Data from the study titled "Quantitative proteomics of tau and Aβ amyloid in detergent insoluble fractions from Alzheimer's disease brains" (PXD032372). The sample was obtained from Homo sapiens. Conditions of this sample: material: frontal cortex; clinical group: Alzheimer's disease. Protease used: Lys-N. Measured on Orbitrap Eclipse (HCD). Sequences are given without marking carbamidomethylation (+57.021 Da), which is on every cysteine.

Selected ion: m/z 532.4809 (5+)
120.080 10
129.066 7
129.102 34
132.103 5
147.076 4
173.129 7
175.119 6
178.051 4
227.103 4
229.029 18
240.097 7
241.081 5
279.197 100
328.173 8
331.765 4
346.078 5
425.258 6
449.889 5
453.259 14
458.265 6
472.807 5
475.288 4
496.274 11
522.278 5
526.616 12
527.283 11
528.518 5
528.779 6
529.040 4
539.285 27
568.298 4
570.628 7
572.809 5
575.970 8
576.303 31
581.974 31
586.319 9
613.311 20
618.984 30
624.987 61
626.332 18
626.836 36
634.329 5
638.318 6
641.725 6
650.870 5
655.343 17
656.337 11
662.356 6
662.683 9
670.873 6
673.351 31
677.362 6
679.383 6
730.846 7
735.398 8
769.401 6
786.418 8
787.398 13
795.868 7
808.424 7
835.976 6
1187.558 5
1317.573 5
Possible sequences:
  KSIEQSIEQEEGLNRSSADLRIR [99%]
Modified residues: none; Molecular formula: C109H188N36O41; Monoisotopic mass: 2657.3733 Da; Precursor error: -1.9 ppm; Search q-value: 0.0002; Measured neutral mass: 2657.368 Da
Ion assignments: y1 = 175.119 | y4^2 = 279.197 | y11^2 = 650.870 | y12^2 = 679.383 | y12^3 = 453.259 | y13^3 = 496.274 | y14^2 = 808.424 | y14^3 = 539.285 | y15^3 = 581.974 | y16^3 = 624.987 | y17^3 = 662.683 | b4 = 458.265 | b5 = 586.319 | b6 = 673.351 | y12-NH3^2 = 670.873 | y13-NH3^2 = 735.398 | b6-H2O = 655.343 | b6-H2O^2 = 328.173 | b7-NH3 = 769.401